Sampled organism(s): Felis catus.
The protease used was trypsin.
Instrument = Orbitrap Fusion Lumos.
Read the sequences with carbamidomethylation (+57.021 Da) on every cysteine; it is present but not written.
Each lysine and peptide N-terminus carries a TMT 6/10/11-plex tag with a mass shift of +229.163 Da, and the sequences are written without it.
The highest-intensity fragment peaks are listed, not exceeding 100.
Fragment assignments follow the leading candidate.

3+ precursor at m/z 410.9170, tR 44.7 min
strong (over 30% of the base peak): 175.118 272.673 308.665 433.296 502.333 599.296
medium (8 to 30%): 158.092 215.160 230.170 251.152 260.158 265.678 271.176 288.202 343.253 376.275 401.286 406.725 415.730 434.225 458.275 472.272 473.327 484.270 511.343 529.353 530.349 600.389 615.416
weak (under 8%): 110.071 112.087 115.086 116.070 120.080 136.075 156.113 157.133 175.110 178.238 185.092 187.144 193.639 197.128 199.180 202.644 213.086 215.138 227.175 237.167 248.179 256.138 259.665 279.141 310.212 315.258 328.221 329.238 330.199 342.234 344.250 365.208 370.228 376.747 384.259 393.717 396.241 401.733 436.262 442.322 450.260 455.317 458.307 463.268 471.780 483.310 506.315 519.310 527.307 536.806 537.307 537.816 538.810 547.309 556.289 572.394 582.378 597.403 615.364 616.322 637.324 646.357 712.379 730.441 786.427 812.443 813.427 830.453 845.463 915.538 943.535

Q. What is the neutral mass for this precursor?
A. 1229.729 Da, obtained as 3 × (m/z − 1.00728).

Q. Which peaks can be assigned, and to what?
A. 175.118 y1 +R, 288.202 y2 +L, 401.286 y3 +L, 502.333 y4 +T, 615.416 y5 +L, 730.441 y6 +D, 845.463 y7 +D, 193.639 b1²⁺ +R, 251.152 b2²⁺ +D, 616.322 b3 +D, 308.665 b3²⁺, 365.208 b4²⁺ +L, 830.453 b5 +T, 415.730 b5²⁺, 943.535 b6 +L, 472.272 b6²⁺, 158.092 y1-NH3, 271.176 y2-NH3, 384.259 y3-NH3, 597.403 y5-H2O, 484.270 b2-NH3, 599.296 b3-NH3, 712.379 b4-NH3, 812.443 b5-H2O, 813.427 b5-NH3, 406.725 b5-H2O²⁺, 463.268 b6-H2O²⁺, 915.538 a6, 187.144 internal LT-CO, 197.128 internal LT-H2O, 199.180 internal LL-CO, 215.138 internal LT, 227.175 internal LL, 310.212 internal LTL-H2O, 328.221 internal LTL, 112.087 immonium R-NH3, 230.170 whole tag

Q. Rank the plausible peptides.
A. {"RDDLTLLR": "very strong, 99%"}

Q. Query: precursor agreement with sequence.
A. A theoretical m/z of 410.9171 puts the error at -0.2 ppm.

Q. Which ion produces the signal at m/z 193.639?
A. The annotation at m/z 193.639 is b1²⁺, which stands for the first residue (R), charge 2+.

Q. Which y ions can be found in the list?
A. y1, y2, y3, y4, y5, y6 and y7.

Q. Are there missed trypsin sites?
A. Yes, 1; the enzyme did not cut after R1.